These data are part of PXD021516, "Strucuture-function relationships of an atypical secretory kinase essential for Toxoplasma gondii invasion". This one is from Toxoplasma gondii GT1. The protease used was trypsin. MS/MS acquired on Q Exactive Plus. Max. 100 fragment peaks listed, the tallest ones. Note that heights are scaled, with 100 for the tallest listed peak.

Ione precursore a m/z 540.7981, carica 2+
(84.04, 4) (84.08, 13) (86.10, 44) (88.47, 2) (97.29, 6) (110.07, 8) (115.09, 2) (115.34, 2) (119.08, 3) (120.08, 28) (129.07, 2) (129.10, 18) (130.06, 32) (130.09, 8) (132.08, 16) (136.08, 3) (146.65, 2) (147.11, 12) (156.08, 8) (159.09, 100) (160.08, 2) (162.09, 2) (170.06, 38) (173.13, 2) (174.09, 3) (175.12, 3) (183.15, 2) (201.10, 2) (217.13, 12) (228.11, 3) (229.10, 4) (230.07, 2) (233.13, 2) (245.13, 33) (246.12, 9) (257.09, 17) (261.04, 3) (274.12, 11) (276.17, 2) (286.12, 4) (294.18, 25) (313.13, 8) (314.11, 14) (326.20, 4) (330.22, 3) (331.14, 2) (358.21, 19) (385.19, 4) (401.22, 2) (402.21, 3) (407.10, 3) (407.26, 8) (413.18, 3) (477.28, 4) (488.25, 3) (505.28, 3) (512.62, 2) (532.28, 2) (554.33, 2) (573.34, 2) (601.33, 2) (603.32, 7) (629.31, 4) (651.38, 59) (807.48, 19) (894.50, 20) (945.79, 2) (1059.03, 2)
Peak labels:
147.11,y1
294.18,y2
407.26,y3
554.33,y4
651.38,y5
326.20,y5(2+)
807.48,y7
894.50,y8
274.12,b2
331.14,b3
129.10,y1-18
130.09,y1-17
276.17,y2-18
313.13,b3-18
246.12,a2
532.28,precursor-17(2+)
217.13,PF-28 internal
245.13,PF internal
358.21,PFI internal
401.22,GVPF internal
505.28,PFIF internal
84.08,immonium K-17
86.10,immonium L/I
120.08,immonium F
159.09,immonium W
Call: WSGVPFIFK
Match probability: 0.99
Mods: none
Formula: C56H77N11O11
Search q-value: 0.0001
Species: Toxoplasma gondii
Measured neutral mass: 1079.582 Da